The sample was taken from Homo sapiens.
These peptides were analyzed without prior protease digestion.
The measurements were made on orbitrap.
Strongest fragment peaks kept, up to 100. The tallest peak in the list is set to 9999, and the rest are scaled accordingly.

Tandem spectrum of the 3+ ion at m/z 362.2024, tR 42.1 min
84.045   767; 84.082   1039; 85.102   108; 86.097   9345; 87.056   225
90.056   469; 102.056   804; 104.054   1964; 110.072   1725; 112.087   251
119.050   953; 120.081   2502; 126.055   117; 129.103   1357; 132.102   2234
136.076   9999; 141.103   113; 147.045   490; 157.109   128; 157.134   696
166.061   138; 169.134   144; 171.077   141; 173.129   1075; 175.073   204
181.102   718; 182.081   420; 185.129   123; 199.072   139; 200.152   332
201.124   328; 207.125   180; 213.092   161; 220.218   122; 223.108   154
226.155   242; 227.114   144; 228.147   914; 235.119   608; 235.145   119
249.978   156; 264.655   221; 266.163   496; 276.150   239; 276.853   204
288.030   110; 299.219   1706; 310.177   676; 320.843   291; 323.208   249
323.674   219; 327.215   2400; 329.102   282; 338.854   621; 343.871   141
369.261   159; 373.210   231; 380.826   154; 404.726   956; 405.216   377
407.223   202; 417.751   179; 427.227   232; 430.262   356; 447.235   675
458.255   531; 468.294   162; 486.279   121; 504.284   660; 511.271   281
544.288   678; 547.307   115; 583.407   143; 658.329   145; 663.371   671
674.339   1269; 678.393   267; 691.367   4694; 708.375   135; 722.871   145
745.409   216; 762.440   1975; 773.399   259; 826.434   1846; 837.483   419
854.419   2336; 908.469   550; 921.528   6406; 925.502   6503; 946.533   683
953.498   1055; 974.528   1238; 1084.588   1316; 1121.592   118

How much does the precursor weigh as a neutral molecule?
1083.585 Da, from (m/z − 1.00728) × 3.

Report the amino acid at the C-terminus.
It is leucine or isoleucine (L/I).

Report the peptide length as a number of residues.
Number of residues: 8.

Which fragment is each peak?
  132.102 y1+ +L
  678.393 y5+
  417.751 y6++ +R
  921.528 y7+ +S
  691.367 b5+
  854.419 b6+ +Y
  953.498 b7+ +V
  674.339 b5-NH3+
  223.108 a2+
  663.371 a5+
  826.434 a6+
  925.502 a7+
  1084.588 precursor+
  84.045 imm Q-NH3
  86.097 imm L/I
  112.087 imm R-NH3
  136.076 imm Y

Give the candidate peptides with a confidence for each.
YSRQRYVL [0.99]
Probable second peptide in the scan: RAVMESINPHKY [z=4] - y1+ 182.081, b2+ 228.147, y2+ 310.177, b3+ 327.215, y3+ 447.235, b4+ 458.255, y4+ 544.288, y5+ 658.329